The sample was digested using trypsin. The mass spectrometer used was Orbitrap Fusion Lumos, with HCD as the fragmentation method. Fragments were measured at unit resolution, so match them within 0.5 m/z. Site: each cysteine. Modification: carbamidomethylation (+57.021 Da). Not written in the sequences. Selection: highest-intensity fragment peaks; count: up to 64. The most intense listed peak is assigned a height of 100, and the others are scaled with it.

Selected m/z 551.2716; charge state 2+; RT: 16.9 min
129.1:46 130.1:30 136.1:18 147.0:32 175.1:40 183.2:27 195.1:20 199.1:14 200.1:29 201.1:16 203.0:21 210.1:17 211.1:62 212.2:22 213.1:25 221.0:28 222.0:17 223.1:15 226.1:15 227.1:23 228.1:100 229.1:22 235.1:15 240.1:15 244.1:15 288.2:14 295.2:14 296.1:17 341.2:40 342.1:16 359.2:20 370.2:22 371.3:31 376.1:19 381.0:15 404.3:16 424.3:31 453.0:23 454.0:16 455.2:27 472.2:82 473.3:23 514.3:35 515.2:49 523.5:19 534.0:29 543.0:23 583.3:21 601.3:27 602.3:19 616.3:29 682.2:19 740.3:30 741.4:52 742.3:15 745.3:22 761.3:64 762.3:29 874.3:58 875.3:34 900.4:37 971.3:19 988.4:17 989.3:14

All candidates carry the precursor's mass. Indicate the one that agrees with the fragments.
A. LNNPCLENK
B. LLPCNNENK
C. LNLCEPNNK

Answer: C
Matches among the b and y ions: 6 for A, 4 for B and 9 for C.

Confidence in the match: almost certain, 99%
Fragment ions: {"y1-H2O": 129.1, "y1": 147.0, "a2": 200.1, "b2-H2O": 210.1, "b2-NH3": 211.1, "b2": 228.1, "y2-NH3": 244.1, "b3": 341.2, "y4-NH3": 455.2, "y4": 472.2, "y4 M+1": 473.3, "y5-H2O": 583.3, "y5": 601.3, "y6": 761.3, "y6 M+1": 762.3, "y7": 874.3, "y7 M+1": 875.3, "y8": 988.4, "y8 M+1": 989.3}